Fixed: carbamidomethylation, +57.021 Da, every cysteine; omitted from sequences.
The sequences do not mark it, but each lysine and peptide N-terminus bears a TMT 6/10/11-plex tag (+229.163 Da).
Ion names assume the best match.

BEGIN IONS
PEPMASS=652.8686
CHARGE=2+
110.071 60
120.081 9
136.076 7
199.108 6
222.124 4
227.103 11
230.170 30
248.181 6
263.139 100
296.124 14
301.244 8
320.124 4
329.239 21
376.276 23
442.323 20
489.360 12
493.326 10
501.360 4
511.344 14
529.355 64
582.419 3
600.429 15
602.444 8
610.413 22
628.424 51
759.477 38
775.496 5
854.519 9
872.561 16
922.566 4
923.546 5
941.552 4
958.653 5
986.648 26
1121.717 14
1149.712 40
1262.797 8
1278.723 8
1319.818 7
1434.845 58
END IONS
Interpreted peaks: 263.139 (y2+ +PF), 329.239 (b1+ +V), 442.323 (b2+ +L), 529.355 (b3+ +S), 628.424 (b4+ +V), 854.519 (b6+ +PE), 941.552 (b7+ +S), 511.344 (b3-H2O+), 610.413 (b4-H2O+), 923.546 (b7-H2O+), 301.244 (a1+), 501.360 (a3+), 600.429 (a4+), 199.108 (int(TP)), 227.103 (int(PE)), 120.081 (imm. F), 230.170 (cleaved tag)
Ranked matches:
#1 VLSVPESTPF (prob. 0.99)
Formula: C58[13C]4H98N11[15N]O18; Mass error: -0.0 ppm; Cleavages seen: 7 of 9; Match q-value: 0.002; Protein: Ubiquitin-fold modifier 1 (UFM1, P61960); Organism: Homo sapiens; Precursor neutral mass: 1303.723 Da; Residues the ladder does not order: P5-E6, P9-F10

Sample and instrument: Sample source (organism): Homo sapiens. Sample conditions: material: esophageal biopsy; multiplexed: Barrett's esophagus, paired adjacent normal and non-Barrett's control biopsies. Proteolysis was carried out with trypsin. The data come from Q Exactive HF-X. Peaks come from MaxQuant's processed lists, in which most multiply charged fragments are given as 1+.